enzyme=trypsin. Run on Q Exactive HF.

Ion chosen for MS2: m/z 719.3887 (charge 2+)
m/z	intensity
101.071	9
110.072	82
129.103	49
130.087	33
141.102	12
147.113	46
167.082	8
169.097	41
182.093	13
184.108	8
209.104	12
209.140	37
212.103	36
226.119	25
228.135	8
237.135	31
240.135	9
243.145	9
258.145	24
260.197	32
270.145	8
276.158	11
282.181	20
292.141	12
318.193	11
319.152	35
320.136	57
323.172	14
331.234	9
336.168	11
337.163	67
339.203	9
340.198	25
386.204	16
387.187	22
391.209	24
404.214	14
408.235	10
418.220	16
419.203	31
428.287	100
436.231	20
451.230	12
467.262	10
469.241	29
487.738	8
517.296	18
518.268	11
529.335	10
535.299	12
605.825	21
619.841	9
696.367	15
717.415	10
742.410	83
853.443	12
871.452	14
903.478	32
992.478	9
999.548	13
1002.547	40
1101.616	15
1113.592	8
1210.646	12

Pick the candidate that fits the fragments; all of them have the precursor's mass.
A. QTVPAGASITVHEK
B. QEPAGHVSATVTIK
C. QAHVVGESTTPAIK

Which one? C, QAHVVGESTTPAIK.

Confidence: 0.99
Peak labels:
mz,ion
101.071,a1+
110.072,immonium H
129.103,y1-H2O+
130.087,y1-NH3+
141.102,internal-PA-CO
147.113,y1+
169.097,internal-PA
182.093,b2-H2O+
209.104,internal-AH
209.140,internal-HV-CO
237.135,internal-HV
260.197,y2+
270.145,internal-TPA
282.181,internal-PAI
319.152,b3-H2O+
320.136,b3-NH3+
331.234,y3+
337.163,b3+
387.187,internal-STTP
408.235,a4+
418.220,b4-H2O+
419.203,b4-NH3+
428.287,y4+
436.231,b4+
518.268,b5-NH3+
529.335,y5+
535.299,b5+
619.841,y12++
717.415,y7+
903.478,y9+
992.478,b10-H2O+
1002.547,y10+
1101.616,y11+